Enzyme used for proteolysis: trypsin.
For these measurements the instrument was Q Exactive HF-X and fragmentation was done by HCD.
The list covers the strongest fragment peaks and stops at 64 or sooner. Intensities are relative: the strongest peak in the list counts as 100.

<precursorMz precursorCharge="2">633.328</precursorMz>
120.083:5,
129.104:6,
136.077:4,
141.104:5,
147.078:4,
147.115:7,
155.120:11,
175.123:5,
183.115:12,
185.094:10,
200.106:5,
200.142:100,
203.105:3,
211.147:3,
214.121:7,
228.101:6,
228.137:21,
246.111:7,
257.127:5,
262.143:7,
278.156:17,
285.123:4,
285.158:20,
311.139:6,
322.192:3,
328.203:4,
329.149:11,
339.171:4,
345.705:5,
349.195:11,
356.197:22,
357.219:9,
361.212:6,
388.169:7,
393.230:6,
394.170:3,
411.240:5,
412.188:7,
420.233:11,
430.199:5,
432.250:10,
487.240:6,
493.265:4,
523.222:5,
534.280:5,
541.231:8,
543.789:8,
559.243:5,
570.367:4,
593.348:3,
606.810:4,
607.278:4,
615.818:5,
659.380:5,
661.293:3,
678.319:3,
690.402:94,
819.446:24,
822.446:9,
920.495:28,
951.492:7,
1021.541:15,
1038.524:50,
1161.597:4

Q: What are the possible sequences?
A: NISEYNLAVDK (prob. 99%)

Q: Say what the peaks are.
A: 200.14 a2 | 1038.52 y9 | 228.14 b2 | 432.25 y4 | 822.45 y7 | 951.49 y8 | 147.12 y1 | 262.14 y2 | 129.10 y1-H2O | 361.21 y3 | 659.38 y6 | 136.08 immonium Y | 607.28 b5
Probable second peptide in the scan: SGTTTEPSIAFR, 2+, precursor 633.83. Ions: 175.12 y1 | 246.11 b3 | 322.19 y2 | 393.23 y3 | 593.35 y5 | 690.40 y6 | 819.45 y7 | 920.50 y8 | 1021.54 y9